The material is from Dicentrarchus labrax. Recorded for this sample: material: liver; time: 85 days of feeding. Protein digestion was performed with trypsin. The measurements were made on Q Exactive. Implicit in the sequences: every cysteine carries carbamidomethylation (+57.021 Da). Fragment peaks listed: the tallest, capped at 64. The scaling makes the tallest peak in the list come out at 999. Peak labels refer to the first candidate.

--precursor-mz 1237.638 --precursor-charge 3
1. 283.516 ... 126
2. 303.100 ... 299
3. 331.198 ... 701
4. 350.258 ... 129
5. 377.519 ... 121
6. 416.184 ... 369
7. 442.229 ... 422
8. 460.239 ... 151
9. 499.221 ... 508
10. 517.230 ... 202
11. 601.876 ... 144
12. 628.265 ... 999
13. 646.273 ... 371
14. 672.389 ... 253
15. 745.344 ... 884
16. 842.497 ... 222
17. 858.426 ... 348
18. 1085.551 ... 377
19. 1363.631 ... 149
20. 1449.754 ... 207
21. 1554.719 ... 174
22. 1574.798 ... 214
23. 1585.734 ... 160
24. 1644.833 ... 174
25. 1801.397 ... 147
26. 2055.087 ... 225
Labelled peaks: b2 = 303.100; y3 = 331.198; b3 = 416.184; y4-H2O = 442.229; y4 = 460.239; b4-H2O = 499.221; b4 = 517.230; b5-H2O = 628.265; b5 = 646.273; y6 = 672.389; b6 = 745.344; y8 = 842.497; b7 = 858.426; b9 = 1085.551
Putative peptide: [Acetyl]-MELTEVLQVMEQLAPLSLAESWDNVGLLVEPSK (good, 90%)
Elemental formula: C165H268N38O54S2
Share of listed intensity explained: 76%
Bond coverage: 11 of 32
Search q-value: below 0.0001
Source protein: NIF3-like protein 1 (nif3l1, A0A8C4DXX1)
Residues: 87-119
Protein's organism: Dicentrarchus labrax
Observed mass: 3709.892 Da